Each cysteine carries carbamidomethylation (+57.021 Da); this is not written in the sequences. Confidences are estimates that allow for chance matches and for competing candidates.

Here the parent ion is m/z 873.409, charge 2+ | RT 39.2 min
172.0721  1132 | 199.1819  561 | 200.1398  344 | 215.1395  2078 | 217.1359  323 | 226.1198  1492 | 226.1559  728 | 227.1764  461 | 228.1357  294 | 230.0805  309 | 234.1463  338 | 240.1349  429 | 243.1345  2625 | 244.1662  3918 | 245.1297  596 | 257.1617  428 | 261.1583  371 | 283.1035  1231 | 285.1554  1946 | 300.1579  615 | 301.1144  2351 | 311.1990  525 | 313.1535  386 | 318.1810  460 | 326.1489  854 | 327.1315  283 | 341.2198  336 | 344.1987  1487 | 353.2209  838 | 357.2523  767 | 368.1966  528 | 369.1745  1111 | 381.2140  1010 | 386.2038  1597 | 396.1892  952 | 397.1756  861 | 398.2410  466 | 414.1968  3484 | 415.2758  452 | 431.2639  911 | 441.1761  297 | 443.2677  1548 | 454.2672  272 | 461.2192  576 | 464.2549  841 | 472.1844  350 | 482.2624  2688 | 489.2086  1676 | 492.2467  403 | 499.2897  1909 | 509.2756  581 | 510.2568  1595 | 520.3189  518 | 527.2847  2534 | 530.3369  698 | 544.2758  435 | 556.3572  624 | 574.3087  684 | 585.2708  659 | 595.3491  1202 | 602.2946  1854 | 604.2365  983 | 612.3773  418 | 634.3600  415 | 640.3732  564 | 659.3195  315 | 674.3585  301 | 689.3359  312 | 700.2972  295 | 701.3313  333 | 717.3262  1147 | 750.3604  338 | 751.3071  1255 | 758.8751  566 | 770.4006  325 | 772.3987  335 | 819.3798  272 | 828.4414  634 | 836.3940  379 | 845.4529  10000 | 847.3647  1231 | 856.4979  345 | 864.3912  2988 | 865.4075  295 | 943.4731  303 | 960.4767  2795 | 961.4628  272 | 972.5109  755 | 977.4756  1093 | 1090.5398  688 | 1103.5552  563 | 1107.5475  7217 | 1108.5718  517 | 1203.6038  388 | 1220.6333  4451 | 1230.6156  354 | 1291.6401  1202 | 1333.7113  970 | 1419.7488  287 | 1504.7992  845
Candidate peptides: {"NDPQSTMSLLDYFSK": "90%"}
Modifications: none
Matched intensity: 9%
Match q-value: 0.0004
Order not shown by the fragments: N1-D2, S5-T6, S8-L9, S14-K15
Fragment matches:
234.15	y2
381.21	y3
544.28	y4
659.32	y5
772.40	y6
972.51	y8
1103.56	y9
1291.64	y11
758.88	y13^2
230.08	b2
327.13	b3
701.33	y12-H2O^2
750.36	y13-NH3^2
864.39	precursor-H2O^2

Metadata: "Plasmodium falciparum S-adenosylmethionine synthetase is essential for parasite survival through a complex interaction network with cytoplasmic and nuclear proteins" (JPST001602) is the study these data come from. Sample details: organism: Plasmodium falciparum; strain: NF54; extract: streptavidin pull-down of biotinylated proteins; method: nanoLC-MS/MS Orbitrap Exploris 480 DDA positive mode. Protease: trypsin. Fragmentation type: HCD.